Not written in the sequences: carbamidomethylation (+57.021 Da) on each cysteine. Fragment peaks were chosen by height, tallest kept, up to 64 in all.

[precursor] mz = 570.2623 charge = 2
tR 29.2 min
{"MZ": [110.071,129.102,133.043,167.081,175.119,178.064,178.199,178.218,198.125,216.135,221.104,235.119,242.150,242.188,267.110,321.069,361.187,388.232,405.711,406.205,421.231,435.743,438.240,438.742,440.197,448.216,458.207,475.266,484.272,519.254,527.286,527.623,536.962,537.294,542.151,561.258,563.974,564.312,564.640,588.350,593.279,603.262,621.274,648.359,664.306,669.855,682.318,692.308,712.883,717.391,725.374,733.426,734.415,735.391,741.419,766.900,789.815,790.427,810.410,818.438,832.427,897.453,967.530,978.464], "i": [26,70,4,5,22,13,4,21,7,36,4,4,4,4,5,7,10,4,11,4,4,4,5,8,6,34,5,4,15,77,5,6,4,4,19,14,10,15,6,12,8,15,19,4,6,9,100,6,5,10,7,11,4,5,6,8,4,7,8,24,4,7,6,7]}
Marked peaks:
| m/z | ion |
|---|---|
| 175.119 | y1+ |
| 361.187 | y3+ |
| 448.216 | y4+ |
| 519.254 | y5+ |
| 682.318 | y6+ |
| 810.410 | y7+ |
| 405.711 | y7++ |
| 897.453 | y8+ |
| 458.207 | b4+ |
| 621.274 | b5+ |
| 692.308 | b6+ |
| 664.306 | y6-H2O+ |
| 440.197 | b4-H2O+ |
| 603.262 | b5-H2O+ |
| 593.279 | a5+ |
| 561.258 | parent-H2O++ |
| 198.125 | int SK-H2O |
| 216.135 | int SK |
Candidate sequences:
1. (pyro)-QMSKYASGER | 99%
Molecular formula: C47H74N14O17S
Calculated monoisotopic mass: 1138.5077 Da
Error: +2.1 ppm
Matched intensity: 48%
Backbone bonds with an ion: 7 of 9
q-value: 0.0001
Observed mass: 1138.510 Da
Looks chimeric with: CCTESLVNR/2 at m/z 569.75, with b2+ 321.069, y3+ 388.232, y5+ 588.350, y6+ 717.391, y7+ 818.438, y8+ 978.464

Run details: The sample analysed here came from Macaca mulatta. Sample conditions: material: depleted plasma; health: cortical injury of primary motor cortex; time: 14 days after injury (before second infusion). Proteins were digested with trypsin. Mass spectrometer Orbitrap Fusion Lumos, fragmentation HCD.